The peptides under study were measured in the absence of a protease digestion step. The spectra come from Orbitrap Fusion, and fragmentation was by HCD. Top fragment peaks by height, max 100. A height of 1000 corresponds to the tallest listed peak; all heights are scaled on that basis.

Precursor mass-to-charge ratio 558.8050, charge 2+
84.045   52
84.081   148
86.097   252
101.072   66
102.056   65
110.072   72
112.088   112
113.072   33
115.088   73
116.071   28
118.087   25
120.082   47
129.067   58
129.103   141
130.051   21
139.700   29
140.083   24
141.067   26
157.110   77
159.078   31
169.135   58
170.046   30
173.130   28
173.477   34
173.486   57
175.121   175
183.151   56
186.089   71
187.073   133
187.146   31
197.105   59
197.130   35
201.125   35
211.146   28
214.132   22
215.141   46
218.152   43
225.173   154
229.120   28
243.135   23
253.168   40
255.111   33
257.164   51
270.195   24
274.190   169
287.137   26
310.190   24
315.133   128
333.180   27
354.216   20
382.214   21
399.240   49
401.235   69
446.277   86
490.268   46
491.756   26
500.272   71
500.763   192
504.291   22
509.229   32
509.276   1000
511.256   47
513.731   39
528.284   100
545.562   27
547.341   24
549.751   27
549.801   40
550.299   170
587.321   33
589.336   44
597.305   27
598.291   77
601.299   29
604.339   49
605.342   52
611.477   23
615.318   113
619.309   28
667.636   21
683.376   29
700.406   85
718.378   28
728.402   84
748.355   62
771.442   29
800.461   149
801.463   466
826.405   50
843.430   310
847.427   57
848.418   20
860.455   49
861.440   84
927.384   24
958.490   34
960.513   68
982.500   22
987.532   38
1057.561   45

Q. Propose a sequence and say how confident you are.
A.
  RIEESIDRV (0.99)

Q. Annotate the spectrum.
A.
84.05,immonium E-H2O
86.10,immonium L/I
102.06,immonium E
112.09,immonium R-NH3
118.09,y1
253.17,b2-NH3
257.16,y2-NH3
270.20,b2
274.19,y2
382.21,b3-NH3
399.24,b3
491.76,b8-NH3++
500.27,b8++
511.26,b4-NH3
528.28,b4
549.80,precursor-H2O++
550.30,precursor-NH3++
587.32,a5
589.34,y5
597.31,b5-H2O
598.29,b5-NH3
615.32,b5
700.41,a6
718.38,y6
728.40,b6
826.41,b7-NH3
843.43,b7
847.43,y7
960.51,y8
982.50,b8-NH3

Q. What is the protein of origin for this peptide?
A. DNA replication licensing factor MCM6 (MCM6, Q14566), residues 558 to 566.

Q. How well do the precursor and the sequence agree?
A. The m/z should be 558.8040 in theory, so the error is +1.8 ppm.

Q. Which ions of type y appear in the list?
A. y1, y2, y5, y6, y7 and y8.

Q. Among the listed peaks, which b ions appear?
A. b2, b3, b4, b5, b6, b7 and b8.